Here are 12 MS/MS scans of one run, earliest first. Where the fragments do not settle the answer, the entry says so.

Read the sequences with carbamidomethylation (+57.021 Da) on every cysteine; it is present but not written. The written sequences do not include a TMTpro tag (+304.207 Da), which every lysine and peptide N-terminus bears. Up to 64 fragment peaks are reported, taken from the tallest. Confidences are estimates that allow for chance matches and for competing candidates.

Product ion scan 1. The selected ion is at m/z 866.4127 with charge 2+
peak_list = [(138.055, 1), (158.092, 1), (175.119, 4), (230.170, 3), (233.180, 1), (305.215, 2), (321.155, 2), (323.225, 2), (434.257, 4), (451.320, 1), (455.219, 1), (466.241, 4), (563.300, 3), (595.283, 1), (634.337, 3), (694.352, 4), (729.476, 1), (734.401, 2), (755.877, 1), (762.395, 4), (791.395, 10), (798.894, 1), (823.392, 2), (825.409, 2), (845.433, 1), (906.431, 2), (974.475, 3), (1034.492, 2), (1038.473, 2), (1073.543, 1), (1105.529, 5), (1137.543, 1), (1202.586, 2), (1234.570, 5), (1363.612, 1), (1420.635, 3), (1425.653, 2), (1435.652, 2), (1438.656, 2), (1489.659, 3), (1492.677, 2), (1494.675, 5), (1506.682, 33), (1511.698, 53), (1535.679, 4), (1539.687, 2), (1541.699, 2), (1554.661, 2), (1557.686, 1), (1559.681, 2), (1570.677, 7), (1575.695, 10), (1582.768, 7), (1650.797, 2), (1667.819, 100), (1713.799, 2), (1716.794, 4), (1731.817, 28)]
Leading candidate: EEAQM[Oxidation]EVEQYR (90%)
Modifications: oxidation on M5
Calculated mass: 1730.8106 Da
Mass error: +0.1 ppm
Intensity explained: 25%
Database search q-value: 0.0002
Neutral mass: 1730.811 Da
Annotated peaks: 158.092 (y_1-NH3), 175.119 (y_1), 305.215 (cleaved tag), 321.155 (y_2-NH3), 434.257 (b_1), 466.241 (y_3), 563.300 (b_2), 595.283 (y_4), 634.337 (b_3), 694.352 (y_5), 734.401 (a_4), 762.395 (b_4), 823.392 (y_6), 845.433 (b_5-CH4SO), 906.431 (y_7-CH4SO), 974.475 (b_6-CH4SO), 1034.492 (y_8-CH4SO), 1038.473 (b_6), 1073.543 (b_7-CH4SO), 1105.529 (y_9-CH4SO), 1137.543 (b_7), 1202.586 (b_8-CH4SO), 1234.570 (y_10-CH4SO), 1539.687 (b_10-H2O), 1731.817 (precursor)

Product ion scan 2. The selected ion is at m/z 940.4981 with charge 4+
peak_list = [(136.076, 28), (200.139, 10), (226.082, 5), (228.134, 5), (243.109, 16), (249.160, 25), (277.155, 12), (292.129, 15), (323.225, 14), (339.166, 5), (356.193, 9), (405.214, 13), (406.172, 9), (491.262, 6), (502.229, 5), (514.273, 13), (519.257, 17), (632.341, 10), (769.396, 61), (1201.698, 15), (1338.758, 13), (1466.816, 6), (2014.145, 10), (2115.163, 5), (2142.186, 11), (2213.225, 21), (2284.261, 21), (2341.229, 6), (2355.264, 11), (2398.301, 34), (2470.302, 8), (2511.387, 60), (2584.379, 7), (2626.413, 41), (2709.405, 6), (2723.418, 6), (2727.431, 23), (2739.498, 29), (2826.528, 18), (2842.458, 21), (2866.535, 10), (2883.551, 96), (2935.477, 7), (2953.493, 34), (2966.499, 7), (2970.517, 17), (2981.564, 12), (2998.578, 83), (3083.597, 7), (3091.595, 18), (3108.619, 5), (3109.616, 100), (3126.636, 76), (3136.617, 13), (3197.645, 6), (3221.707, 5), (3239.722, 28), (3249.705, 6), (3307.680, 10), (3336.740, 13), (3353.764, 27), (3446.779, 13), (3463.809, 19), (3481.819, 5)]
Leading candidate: IYQNIQDGSLDLNAAESGVQHKPSAPQGGR (60%)
Neutral mass: 3757.963 Da
Annotated peaks: 136.076 (Imm-Y), 514.273 (y_5), 769.396 (y_8), 1201.698 (y_9), 1338.758 (y_10), 1466.816 (y_11)

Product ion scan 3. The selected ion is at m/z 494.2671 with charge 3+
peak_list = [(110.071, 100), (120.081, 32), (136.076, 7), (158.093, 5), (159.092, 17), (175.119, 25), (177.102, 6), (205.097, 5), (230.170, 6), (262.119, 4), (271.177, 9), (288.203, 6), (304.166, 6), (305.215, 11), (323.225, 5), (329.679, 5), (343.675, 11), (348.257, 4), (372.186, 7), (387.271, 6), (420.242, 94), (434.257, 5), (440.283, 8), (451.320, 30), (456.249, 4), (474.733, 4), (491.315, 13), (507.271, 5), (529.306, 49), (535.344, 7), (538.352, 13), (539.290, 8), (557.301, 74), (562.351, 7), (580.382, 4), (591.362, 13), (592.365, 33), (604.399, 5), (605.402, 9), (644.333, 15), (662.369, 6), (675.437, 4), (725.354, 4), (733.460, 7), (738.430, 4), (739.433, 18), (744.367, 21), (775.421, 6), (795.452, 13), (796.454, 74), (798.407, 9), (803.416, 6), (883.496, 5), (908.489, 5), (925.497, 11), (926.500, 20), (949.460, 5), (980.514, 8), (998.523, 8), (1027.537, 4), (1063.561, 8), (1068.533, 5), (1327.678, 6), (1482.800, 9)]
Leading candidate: DHEGFGFVLR (99%)
Modifications: only the fixed ones
Calculated mass: 1479.7795 Da
Mass error: -0.0 ppm
Intensity explained: 52%
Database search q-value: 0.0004
Neutral mass: 1479.779 Da
Annotated peaks: 110.071 (Imm-H), 120.081 (Imm-F), 158.093 (y_1-NH3), 175.119 (y_1), 177.102 (int. GF-CO), 205.097 (int. GF), 262.119 (int. GFG), 271.177 (y_2-NH3), 288.203 (y_2), 304.166 (int. GFV), 305.215 (cleaved tag), 343.675 (b_3++), 372.186 (b_4++), 387.271 (y_3), 420.242 (b_1), 529.306 (a_2), 539.290 (b_2-H2O), 557.301 (b_2), 591.362 (y_5), 725.354 (b_4-H2O), 738.430 (y_6), 795.452 (y_7)

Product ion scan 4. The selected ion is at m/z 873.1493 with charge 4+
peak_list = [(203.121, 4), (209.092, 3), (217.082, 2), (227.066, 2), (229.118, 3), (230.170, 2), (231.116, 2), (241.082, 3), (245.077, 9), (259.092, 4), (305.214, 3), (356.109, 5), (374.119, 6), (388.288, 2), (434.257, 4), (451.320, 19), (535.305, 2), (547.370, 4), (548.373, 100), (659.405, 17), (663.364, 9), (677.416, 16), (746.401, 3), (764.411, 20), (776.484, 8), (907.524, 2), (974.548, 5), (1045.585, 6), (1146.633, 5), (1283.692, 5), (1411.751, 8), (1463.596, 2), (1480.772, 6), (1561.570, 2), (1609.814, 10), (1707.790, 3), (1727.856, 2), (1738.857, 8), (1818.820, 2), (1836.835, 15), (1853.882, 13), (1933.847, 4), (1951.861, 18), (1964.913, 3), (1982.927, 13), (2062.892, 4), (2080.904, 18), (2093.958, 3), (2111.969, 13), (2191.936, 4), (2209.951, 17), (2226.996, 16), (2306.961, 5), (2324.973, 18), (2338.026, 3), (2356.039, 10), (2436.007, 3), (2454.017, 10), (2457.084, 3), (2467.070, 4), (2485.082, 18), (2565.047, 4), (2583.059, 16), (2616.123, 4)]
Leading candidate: ETQTPLATHQS[Phospho]EEDEEDEEMVEPK (99%)
Modifications: phosphorylation on S11
Calculated mass: 3488.5675 Da
Mass error: +0.2 ppm
Intensity explained: 94%
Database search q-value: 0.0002
Neutral mass: 3488.568 Da
Annotated peaks: 203.121 (int. MV-CO), 217.082 (int. ED-CO), 227.066 (int. ED-H2O), 229.118 (int. VE), 231.116 (int. MV), 241.082 (int. EE-H2O), 245.077 (int. ED), 259.092 (int. EE), 305.214 (cleaved tag), 356.109 (int. EED-H2O), 374.119 (int. EED), 434.257 (b_1), 451.320 (y_1), 535.305 (b_2), 548.373 (y_2), 659.405 (y_3-H2O), 663.364 (b_3), 677.416 (y_3), 746.401 (b_4-H2O), 764.411 (b_4), 776.484 (y_4), 907.524 (y_5), 974.548 (b_6), 1045.585 (b_7), 1146.633 (b_8), 1283.692 (b_9), 1411.751 (b_10), 1480.772 (b_11-H3PO4), 1609.814 (b_12-H3PO4), 1707.790 (b_12), 1738.857 (b_13-H3PO4), 1818.820 (b_13-H2O), 1836.835 (b_13), 1853.882 (b_14-H3PO4), 1933.847 (b_14-H2O), 1951.861 (b_14), 1982.927 (b_15-H3PO4), 2062.892 (b_15-H2O), 2080.904 (b_15), 2111.969 (b_16-H3PO4), 2191.936 (b_16-H2O), 2209.951 (b_16), 2226.996 (b_17-H3PO4), 2306.961 (b_17-H2O), 2324.973 (b_17), 2356.039 (b_18-H3PO4), 2436.007 (b_18-H2O), 2454.017 (b_18), 2485.082 (b_19-H3PO4), 2565.047 (b_19-H2O), 2583.059 (b_19), 2616.123 (b_20-H3PO4)

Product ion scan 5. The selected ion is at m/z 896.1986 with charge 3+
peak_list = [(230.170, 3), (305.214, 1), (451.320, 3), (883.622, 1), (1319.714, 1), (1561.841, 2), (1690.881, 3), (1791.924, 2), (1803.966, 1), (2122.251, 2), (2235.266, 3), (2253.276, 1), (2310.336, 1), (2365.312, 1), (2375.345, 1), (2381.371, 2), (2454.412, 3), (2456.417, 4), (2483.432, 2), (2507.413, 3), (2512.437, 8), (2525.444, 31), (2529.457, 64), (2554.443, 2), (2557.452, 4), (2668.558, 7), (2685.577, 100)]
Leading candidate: ASTLLRDEELEEIKK (90%)
Modifications: only the fixed ones
Calculated mass: 2685.5734 Da
Mass error: +0.2 ppm
Intensity explained: 5%
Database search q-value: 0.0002
Neutral mass: 2685.574 Da
Annotated peaks: 305.214 (cleaved tag), 451.320 (y_1), 883.622 (y_2), 1319.714 (b_9), 1561.841 (b_11), 1690.881 (b_12), 1803.966 (b_13)

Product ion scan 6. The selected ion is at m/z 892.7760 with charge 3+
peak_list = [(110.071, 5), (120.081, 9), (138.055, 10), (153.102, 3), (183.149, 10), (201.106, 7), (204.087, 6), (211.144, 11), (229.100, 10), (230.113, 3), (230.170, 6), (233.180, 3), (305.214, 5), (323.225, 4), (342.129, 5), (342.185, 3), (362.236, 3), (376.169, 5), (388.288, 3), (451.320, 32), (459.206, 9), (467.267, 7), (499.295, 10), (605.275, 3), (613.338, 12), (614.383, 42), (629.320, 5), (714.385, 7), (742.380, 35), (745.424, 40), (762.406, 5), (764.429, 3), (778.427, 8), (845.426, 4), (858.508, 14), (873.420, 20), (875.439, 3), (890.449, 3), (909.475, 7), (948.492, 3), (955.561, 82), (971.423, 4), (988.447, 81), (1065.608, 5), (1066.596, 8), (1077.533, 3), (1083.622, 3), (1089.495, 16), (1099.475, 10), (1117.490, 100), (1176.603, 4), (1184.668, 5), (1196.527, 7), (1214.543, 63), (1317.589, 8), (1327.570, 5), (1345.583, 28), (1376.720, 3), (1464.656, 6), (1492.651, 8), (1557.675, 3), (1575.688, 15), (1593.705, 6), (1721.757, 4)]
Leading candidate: GHNEMDEPMFTQPLMYK (99%)
Modifications: only the fixed ones
Calculated mass: 2675.3043 Da
Mass error: +0.7 ppm
Intensity explained: 88%
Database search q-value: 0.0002
Neutral mass: 2675.306 Da
Annotated peaks: 110.071 (Imm-H), 120.081 (Imm-F), 183.149 (int. PL-CO), 201.106 (int. PM-CO), 211.144 (int. PL), 229.100 (int. PM), 230.113 (int. TQ), 305.214 (cleaved tag), 342.129 (int. DEP), 342.185 (int. PLM), 362.236 (b_1), 376.169 (int. PMF), 451.320 (y_1), 499.295 (b_2), 605.275 (int. PMFTQ), 613.338 (b_3), 614.383 (y_2), 714.385 (a_4), 742.380 (b_4), 745.424 (y_3), 845.426 (a_5), 858.508 (y_4), 873.420 (b_5), 955.561 (y_5), 971.423 (b_6-NH3), 988.447 (b_6), 1066.596 (y_6-NH3), 1083.622 (y_6), 1089.495 (a_7), 1099.475 (b_7-H2O), 1117.490 (b_7), 1184.668 (y_7), 1196.527 (b_8-H2O), 1214.543 (b_8), 1317.589 (a_9), 1327.570 (b_9-H2O), 1345.583 (b_9), 1464.656 (a_10), 1492.651 (b_10), 1575.688 (b_11-H2O), 1593.705 (b_11), 1721.757 (b_12)

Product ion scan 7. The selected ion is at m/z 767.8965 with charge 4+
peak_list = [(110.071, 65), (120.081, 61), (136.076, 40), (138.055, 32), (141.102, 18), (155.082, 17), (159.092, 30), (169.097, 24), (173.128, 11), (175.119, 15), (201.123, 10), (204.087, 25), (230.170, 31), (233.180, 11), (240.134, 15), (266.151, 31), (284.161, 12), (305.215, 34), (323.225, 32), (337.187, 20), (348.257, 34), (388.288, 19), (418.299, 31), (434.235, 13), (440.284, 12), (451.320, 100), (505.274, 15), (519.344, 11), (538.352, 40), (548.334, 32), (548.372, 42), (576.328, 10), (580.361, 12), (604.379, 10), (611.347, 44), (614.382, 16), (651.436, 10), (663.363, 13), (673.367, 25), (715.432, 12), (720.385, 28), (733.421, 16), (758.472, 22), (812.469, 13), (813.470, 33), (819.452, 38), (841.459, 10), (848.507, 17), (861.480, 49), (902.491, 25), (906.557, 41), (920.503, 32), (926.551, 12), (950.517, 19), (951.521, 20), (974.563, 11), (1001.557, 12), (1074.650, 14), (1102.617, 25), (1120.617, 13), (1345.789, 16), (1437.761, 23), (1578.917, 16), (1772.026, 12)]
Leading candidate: IWEQIQPDLHTNDECVATYK (90%)
Modifications: only the fixed ones
Calculated mass: 3067.5570 Da
Mass error: -0.0 ppm
Intensity explained: 28%
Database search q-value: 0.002
Neutral mass: 3067.557 Da
Annotated peaks: 110.071 (Imm-H), 136.076 (Imm-Y), 159.092 (Imm-W), 305.215 (cleaved tag), 418.299 (b_1), 451.320 (y_1), 604.379 (b_2), 614.382 (y_2), 715.432 (y_3), 733.421 (b_3), 861.480 (b_4), 974.563 (b_5), 1102.617 (b_6)

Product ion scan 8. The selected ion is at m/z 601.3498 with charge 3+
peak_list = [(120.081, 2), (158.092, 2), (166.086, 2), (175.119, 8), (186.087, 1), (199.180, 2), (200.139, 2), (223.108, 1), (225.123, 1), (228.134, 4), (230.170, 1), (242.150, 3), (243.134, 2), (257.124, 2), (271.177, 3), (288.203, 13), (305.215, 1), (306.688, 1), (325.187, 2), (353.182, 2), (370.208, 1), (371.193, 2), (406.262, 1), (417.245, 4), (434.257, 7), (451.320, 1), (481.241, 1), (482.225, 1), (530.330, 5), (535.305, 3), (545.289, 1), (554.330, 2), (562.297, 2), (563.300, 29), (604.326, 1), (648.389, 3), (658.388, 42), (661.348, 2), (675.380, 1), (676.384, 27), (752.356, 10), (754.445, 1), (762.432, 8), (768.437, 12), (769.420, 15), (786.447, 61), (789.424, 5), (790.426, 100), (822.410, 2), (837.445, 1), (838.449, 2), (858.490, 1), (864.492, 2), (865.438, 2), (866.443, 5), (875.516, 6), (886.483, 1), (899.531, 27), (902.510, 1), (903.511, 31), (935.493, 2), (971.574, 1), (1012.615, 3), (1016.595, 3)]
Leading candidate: EELNIIQGALELR (99%)
Modifications: only the fixed ones
Calculated mass: 1801.0270 Da
Mass error: +0.3 ppm
Intensity explained: 88%
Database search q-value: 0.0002
Neutral mass: 1801.028 Da
Annotated peaks: 158.092 (y_1-NH3), 175.119 (y_1), 186.087 (int. QG), 200.139 (int. LN-CO), 225.123 (int. EL-H2O), 228.134 (int. LN), 242.150 (int. IQ), 243.134 (int. EL), 257.124 (int. QGA), 271.177 (y_2-NH3), 288.203 (y_2), 305.215 (cleaved tag), 370.208 (int. IQGA), 371.193 (int. GALE), 406.262 (a_1), 417.245 (y_3), 434.257 (b_1), 530.330 (y_4), 535.305 (a_2), 545.289 (b_2-H2O), 563.300 (b_2), 648.389 (a_3), 658.388 (y_6), 676.384 (b_3), 762.432 (a_4), 768.437 (y_7-H2O), 769.420 (y_7-NH3), 786.447 (y_7), 790.426 (b_4), 875.516 (a_5), 886.483 (b_5-NH3), 899.531 (y_8), 903.511 (b_5), 1012.615 (y_9), 1016.595 (b_6)

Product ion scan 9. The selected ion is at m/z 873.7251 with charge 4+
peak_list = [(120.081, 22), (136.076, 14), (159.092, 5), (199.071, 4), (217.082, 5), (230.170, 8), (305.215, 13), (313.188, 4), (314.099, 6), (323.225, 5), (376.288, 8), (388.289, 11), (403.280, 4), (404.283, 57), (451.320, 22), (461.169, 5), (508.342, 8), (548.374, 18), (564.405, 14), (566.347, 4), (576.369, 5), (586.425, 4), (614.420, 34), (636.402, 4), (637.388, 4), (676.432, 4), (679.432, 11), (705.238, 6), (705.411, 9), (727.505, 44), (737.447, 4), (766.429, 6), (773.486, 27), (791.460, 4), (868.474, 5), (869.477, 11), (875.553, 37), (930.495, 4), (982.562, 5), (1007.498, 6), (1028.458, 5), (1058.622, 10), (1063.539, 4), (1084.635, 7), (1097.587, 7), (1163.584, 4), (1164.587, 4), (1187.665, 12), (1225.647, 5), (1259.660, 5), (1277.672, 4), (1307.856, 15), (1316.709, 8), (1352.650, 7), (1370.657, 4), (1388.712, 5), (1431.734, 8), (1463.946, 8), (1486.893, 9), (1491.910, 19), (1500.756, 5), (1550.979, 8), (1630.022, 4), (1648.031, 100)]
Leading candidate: VPLLFS[Phospho]DEEDSEVPSGVKPVDLK (99%)
Modifications: phosphorylation on S6
Calculated mass: 3490.8670 Da
Mass error: +1.2 ppm
Intensity explained: 65%
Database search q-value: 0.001
Neutral mass: 3490.871 Da
Annotated peaks: 120.081 (Imm-F), 199.071 (int. SE-H2O), 217.082 (int. SE), 305.215 (cleaved tag), 376.288 (a_1), 404.283 (b_1), 451.320 (y_1), 564.405 (y_2), 586.425 (a_3), 614.420 (b_3), 676.432 (int. SGVK), 679.432 (y_3), 727.505 (b_4), 773.486 (int. PSGVK), 875.553 (y_5), 1058.622 (b_7-H3PO4), 1187.665 (b_8-H3PO4), 1307.856 (y_6), 1316.709 (b_9-H3PO4), 1431.734 (b_10-H3PO4), 1463.946 (y_8), 1550.979 (y_9), 1630.022 (y_10-H2O), 1648.031 (y_10)
Probable co-eluting peptide: ITDAYLDQYLWYEADK, charge 3, m/z 872.46; its peaks: 566.347 (y_2), 637.388 (y_3), 705.411 (b_4), 766.429 (y_4), 868.474 (b_5)

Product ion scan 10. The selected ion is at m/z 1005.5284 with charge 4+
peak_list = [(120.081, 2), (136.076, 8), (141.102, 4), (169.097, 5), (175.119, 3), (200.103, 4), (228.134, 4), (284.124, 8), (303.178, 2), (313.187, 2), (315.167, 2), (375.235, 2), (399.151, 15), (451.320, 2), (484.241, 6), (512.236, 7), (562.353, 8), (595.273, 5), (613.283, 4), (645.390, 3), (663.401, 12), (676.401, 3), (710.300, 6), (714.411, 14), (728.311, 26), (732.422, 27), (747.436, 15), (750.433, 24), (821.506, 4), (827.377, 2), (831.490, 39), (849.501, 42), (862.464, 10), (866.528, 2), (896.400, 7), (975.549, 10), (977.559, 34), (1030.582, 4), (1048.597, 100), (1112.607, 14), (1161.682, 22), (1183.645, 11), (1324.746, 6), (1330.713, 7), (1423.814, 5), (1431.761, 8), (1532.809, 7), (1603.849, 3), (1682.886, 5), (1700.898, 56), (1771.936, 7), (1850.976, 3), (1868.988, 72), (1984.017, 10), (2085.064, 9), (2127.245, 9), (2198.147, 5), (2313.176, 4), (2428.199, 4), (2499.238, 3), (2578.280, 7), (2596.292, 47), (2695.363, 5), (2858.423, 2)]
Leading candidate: GSITSVQAIYVPADDLTDPAPATTFAHLDATTVLSR (99%)
Modifications: only the fixed ones
Calculated mass: 4018.0860 Da
Mass error: -0.4 ppm
Intensity explained: 90%
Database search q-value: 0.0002
Neutral mass: 4018.084 Da
Annotated peaks: 120.081 (Imm-F), 136.076 (Imm-Y), 141.102 (int. PA-CO), 169.097 (int. PA), 175.119 (y_1), 200.103 (int. QA), 228.134 (int. VQ), 284.124 (int. PAD), 313.187 (int. QAI), 315.167 (int. SVQ), 375.235 (y_3), 399.151 (int. PADD), 512.236 (int. PADDL), 562.353 (b_3), 613.283 (int. PADDLT), 645.390 (b_4-H2O), 663.401 (b_4), 676.401 (y_6), 732.422 (b_5-H2O), 747.436 (y_7), 750.433 (b_5), 821.506 (a_6), 831.490 (b_6-H2O), 849.501 (b_6), 862.464 (y_8), 975.549 (y_9), 977.559 (b_7), 1030.582 (b_8-H2O), 1048.597 (b_8), 1112.607 (y_10), 1161.682 (b_9), 1183.645 (y_11), 1324.746 (b_10), 1330.713 (y_12), 1423.814 (b_11), 1431.761 (y_13), 1532.809 (y_14), 1603.849 (y_15), 1682.886 (y_16-H2O), 1700.898 (y_16), 1771.936 (y_17), 1850.976 (y_18-H2O), 1868.988 (y_18), 1984.017 (y_19), 2085.064 (y_20), 2198.147 (y_21), 2313.176 (y_22), 2428.199 (y_23), 2499.238 (y_24), 2578.280 (y_25-H2O), 2596.292 (y_25), 2695.363 (y_26), 2858.423 (y_27)

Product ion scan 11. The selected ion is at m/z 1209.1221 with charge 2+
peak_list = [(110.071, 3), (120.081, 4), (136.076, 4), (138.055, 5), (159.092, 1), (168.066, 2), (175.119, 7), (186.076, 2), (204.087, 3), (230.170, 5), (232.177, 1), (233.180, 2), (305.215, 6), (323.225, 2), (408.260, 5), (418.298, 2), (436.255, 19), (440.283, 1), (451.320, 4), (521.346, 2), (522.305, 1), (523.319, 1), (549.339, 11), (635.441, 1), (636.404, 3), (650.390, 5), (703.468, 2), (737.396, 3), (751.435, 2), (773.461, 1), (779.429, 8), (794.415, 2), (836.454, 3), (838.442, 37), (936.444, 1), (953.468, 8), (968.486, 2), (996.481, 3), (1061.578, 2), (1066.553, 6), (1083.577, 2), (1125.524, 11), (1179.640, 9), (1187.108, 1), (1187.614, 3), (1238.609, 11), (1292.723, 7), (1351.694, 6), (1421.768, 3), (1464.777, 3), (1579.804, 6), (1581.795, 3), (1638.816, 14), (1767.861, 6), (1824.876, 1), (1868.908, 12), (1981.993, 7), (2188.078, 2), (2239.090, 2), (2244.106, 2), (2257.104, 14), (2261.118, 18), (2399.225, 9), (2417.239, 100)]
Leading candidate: MITEGCEILLDTSQTFVR (99%)
Modifications: only the fixed ones
Calculated mass: 2416.2303 Da
Mass error: -0.3 ppm
Intensity explained: 74%
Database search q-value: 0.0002
Neutral mass: 2416.230 Da
Annotated peaks: 120.081 (Imm-F), 175.119 (y_1), 305.215 (cleaved tag), 408.260 (a_1), 436.255 (b_1), 521.346 (a_2), 522.305 (y_4), 549.339 (b_2), 650.390 (b_3), 737.396 (y_6), 751.435 (a_4), 779.429 (b_4), 836.454 (b_5), 838.442 (y_7), 936.444 (y_8-NH3), 953.468 (y_8), 968.486 (a_6), 996.481 (b_6), 1066.553 (y_9), 1125.524 (b_7), 1179.640 (y_10), 1238.609 (b_8), 1292.723 (y_11), 1351.694 (b_9), 1421.768 (y_12), 1464.777 (b_10), 1579.804 (b_11), 1581.795 (y_13), 1638.816 (y_14), 1868.908 (y_16), 1981.993 (y_17), 2417.239 (precursor)

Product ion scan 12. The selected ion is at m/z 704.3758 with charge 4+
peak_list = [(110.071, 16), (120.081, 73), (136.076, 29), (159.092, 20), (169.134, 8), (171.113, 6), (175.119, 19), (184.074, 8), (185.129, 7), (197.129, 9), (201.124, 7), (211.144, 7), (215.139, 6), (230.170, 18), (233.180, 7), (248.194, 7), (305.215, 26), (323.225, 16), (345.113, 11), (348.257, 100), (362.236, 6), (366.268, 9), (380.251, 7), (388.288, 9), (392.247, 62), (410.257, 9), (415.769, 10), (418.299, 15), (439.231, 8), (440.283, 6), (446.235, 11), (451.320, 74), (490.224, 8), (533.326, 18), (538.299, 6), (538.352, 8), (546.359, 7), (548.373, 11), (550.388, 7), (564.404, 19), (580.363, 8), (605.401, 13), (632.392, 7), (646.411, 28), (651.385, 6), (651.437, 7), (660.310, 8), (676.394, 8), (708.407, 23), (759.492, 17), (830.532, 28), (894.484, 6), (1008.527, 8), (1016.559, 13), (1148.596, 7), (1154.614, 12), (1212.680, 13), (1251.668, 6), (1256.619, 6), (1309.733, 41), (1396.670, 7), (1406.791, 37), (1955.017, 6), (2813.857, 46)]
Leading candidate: IDLIAIADFAAGAMENWGLVTYR (99%)
Modifications: only the fixed ones
Calculated mass: 2813.4747 Da
Mass error: -0.2 ppm
Intensity explained: 31%
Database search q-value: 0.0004
Neutral mass: 2813.474 Da
Annotated peaks: 120.081 (Imm-F), 136.076 (Imm-Y), 159.092 (Imm-W), 175.119 (y_1), 305.215 (cleaved tag), 418.299 (b_1), 439.231 (y_3), 533.326 (b_2), 538.299 (y_4), 646.411 (b_3), 651.385 (y_5), 708.407 (y_6), 759.492 (b_4), 830.532 (b_5), 894.484 (y_7), 1008.527 (y_8), 1396.670 (y_12)

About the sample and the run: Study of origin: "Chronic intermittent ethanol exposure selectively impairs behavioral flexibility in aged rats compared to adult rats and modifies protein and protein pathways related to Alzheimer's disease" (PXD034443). The sample was sourced from Rattus norvegicus. Sample details: material: hippocampus; time: young adult (8 weeks old at start); tmt mix: ethanol gavage and water gavage rats; fraction: 1. Cleaved with trypsin. The data come from Q Exactive HF.